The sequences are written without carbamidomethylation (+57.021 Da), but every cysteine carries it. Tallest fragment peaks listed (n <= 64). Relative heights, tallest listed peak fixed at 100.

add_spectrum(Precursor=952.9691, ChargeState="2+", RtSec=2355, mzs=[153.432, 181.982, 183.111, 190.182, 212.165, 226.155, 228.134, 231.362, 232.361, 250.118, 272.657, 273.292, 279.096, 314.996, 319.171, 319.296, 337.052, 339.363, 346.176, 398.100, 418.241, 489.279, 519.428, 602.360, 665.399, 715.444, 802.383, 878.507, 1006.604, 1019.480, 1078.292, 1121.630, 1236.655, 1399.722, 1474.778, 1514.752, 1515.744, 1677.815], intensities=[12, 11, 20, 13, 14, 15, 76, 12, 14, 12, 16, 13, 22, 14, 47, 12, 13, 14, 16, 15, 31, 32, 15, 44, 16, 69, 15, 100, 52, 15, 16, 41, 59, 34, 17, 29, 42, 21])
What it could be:
#1 INYDYDDKYLLAVSGR (0.99)
Mods: none
Molecular formula: C86H129N21O28
Calculated monoisotopic mass: 1903.9316 Da
Bond coverage: 12 of 15
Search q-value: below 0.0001
Protein: SusC-like TonB-dependent receptor (Fjoh_3871, A5FD40)
Protein's organism: Flavobacterium johnsoniae
Order taken from the database: I1-N2, S14-R16
Ions assigned:
y3: 319.171
y4: 418.241
y5: 489.279
y6: 602.360
y7: 715.444
y8: 878.507
y9: 1006.604
y10: 1121.630
y11: 1236.655
y12: 1399.722
y13: 1514.752
y14: 1677.815
b2: 228.134
internal YD: 279.096
y13 isotope: 1515.744

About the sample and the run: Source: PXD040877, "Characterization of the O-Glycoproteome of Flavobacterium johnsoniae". The sample material stems from Flavobacterium johnsoniae UW101. Sample conditions: strain: UW101; extract: SDS-PAGE gel bands, trypsin digest. The protease used was trypsin. MS instrument: Orbitrap Fusion Lumos.